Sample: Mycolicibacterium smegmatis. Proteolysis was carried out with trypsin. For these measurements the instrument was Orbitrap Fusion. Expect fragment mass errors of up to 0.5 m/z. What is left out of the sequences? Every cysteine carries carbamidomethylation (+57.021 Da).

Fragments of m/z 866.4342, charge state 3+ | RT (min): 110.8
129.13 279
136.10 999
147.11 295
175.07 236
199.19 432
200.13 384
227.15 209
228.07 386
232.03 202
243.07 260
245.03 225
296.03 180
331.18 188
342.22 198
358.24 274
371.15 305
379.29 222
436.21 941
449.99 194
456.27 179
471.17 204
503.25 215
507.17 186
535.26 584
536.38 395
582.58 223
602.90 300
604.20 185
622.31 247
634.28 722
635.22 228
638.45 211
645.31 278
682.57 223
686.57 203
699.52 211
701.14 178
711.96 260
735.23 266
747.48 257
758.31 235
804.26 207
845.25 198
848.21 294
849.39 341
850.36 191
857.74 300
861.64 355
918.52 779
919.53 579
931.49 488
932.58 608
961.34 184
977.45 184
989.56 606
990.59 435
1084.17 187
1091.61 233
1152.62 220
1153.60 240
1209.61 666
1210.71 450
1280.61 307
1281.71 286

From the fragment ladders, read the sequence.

Precursor: m/z 866.4342; charge: 3+; neutral mass: 2596.281 Da.

We read the y series from the C-terminus, starting from water plus a proton (19.018):
y1 175.07: +156.05 = R
y2 232.03: +56.96 = G
y3 379.29: +147.26 = F
y4 436.21: +56.92 = G
y5 535.26: +99.05 = V
y6 634.28: +99.02 = V
y7 747.48: +113.20 = L/I
y8 861.64: +114.16 = N
y9 918.52: +56.88 = G
y10 989.56: +71.04 = A
y11 1152.62: +163.06 = Y
y12 1209.61: +56.99 = G
y13 1280.61: +71.00 = A
Beyond the last y ion, up to the whole peptide (MH+): 1316.68 = a gap that this step does not resolve

Series: b; read from: N-terminus; start: a proton (1.007):
b2 227.15: +226.14 = tentatively E + P, or L/I + L/I, order unknown
b3 342.22: +115.07 = D
b? 701.14: +358.92 = a gap that this step does not resolve
b? 848.21: +147.07 = F
b? 961.34: +113.13 = L/I

Joining the ladders at b 961.34 and y 1280.61: 356.35 = a gap that this step does not resolve

Combined: [gap 226.14]D[gap 358.92]FL[gap 356.35]AGYAGNLVVGFGR. These steps give only the mass of each gap. L stands for leucine or isoleucine, which have the same mass.

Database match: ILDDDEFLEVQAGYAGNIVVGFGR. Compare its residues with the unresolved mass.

IL accounts for the 226.14 gap (calc. 226.168).
DDE accounts for the 358.92 gap (calc. 359.096).
EVQ accounts for the 356.35 gap (calc. 356.170).
Peptide mass: 2596.281 Da (calculated).

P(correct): 0.99
Marked peaks: 136.10 is Y immonium | 175.07 is y1 | 199.19 is a2 | 227.15 is b2 | 232.03 is y2 | 342.22 is b3 | 379.29 is y3 | 436.21 is y4 | 535.26 is y5 | 634.28 is y6 | 635.22 is y6 iso1 | 701.14 is b6 | 747.48 is y7 | 848.21 is b7 | 861.64 is y8 | 918.52 is y9 | 919.53 is y9 iso1 | 961.34 is b8 | 989.56 is y10 | 990.59 is y10 iso1 | 1152.62 is y11 | 1209.61 is y12 | 1210.71 is y12 iso1 | 1280.61 is y13 | 1281.71 is y13 iso1